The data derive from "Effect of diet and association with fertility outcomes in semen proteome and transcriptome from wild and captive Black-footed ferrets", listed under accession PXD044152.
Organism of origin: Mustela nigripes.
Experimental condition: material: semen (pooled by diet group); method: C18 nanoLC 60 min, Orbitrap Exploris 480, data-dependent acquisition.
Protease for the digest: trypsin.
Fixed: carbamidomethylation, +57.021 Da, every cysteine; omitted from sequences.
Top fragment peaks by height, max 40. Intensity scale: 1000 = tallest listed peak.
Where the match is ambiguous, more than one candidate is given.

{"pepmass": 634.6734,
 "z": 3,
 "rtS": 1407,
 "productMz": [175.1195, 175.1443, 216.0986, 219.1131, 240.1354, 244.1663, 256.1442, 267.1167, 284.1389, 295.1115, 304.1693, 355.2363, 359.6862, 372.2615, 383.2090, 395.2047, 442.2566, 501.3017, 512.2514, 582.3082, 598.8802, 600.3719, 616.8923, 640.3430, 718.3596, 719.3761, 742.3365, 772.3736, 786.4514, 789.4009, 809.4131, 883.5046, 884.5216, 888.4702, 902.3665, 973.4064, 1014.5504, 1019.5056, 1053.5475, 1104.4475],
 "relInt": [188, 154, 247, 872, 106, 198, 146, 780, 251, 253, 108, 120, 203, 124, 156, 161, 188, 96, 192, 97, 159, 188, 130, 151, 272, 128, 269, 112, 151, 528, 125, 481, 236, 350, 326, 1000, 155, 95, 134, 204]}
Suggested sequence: AGHPLNQAVMPWVEKPK 99%
Monoisotopic mass: 1900.9982 Da
Precursor error: +0.1 ppm
Matched intensity: 40%
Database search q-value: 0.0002
From protein: Polyserase-2-like (LOC123393969, A0A8U0SJC7)
Observed mass: 1900.998 Da
Order not fixed by the main ion series: A1-Q7, P16-K17
Peak assignments: y(2) 244.1663, y(3)-NH3 355.2363, b(7)(2+) 359.6862, y(3) 372.2615, int. PWV 383.2090, b(8)(2+) 395.2047, y(7)(2+) 442.2566, y(4) 501.3017, int. PWVE 512.2514, y(5) 600.3719, int. PWVEK 640.3430, b(7) 718.3596, b(8)-NH3 772.3736, y(6) 786.4514, b(8) 789.4009, y(7) 883.5046, b(9) 888.4702, y(8) 1014.5504, b(10) 1019.5056